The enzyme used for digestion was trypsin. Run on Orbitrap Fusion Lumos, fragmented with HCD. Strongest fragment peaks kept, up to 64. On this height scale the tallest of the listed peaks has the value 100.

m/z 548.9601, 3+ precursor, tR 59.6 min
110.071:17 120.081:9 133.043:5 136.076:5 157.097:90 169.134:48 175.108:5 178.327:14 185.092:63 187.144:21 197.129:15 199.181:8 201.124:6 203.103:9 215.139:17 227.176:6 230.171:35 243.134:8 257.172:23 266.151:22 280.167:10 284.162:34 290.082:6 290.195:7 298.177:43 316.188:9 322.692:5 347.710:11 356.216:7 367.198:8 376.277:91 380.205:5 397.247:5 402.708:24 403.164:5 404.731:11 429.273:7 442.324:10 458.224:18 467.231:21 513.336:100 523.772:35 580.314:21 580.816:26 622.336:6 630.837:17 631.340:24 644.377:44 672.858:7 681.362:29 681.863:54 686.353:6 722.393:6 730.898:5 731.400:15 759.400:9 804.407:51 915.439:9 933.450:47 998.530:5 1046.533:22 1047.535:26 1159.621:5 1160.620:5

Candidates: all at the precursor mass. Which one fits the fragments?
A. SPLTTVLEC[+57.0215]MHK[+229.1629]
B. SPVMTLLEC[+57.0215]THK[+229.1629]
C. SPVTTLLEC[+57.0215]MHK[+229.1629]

The answer is C.

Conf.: 99%
Labelled peaks: 110.07 imm(H) | 133.04 imm(C(cam)) | 157.10 a2 | 169.13 int(PV-CO) | 175.11 int(TT-CO) | 185.09 b2 | 187.14 int(TL-CO) | 197.13 int(PV) | 199.18 int(LL-CO) | 201.12 int(VT) | 203.10 int(TT) | 215.14 int(TL) | 227.18 int(LL) | 230.17 cleaved tag | 243.13 int(LE) | 257.17 y2 2+ | 266.15 b3-H2O | 280.17 int(PVT-H2O) | 284.16 b3 | 290.08 int(EC[+57.0215]) | 298.18 int(PVT) | 316.19 int(TTL) | 322.69 y3 2+ | 367.20 b4-H2O | 376.28 y1 | 402.71 y4 2+ | 403.16 int(LEC[+57.0215]) | 429.27 int(TTLL) | 458.22 y5-H2O 2+ | 467.23 y5 2+ | 513.34 y2 | 523.77 y6 2+ | 580.31 y7 2+ | 580.82 y7 2+ isotope | 630.84 y8 2+ | 631.34 y8 2+ isotope | 644.38 y3 | 681.36 y9 2+ | 730.90 y10 2+ | 804.41 y4 | 915.44 y5-H2O | 933.45 y5 | 1046.53 y6 | 1047.54 y6 isotope | 1159.62 y7 | 1160.62 y7 isotope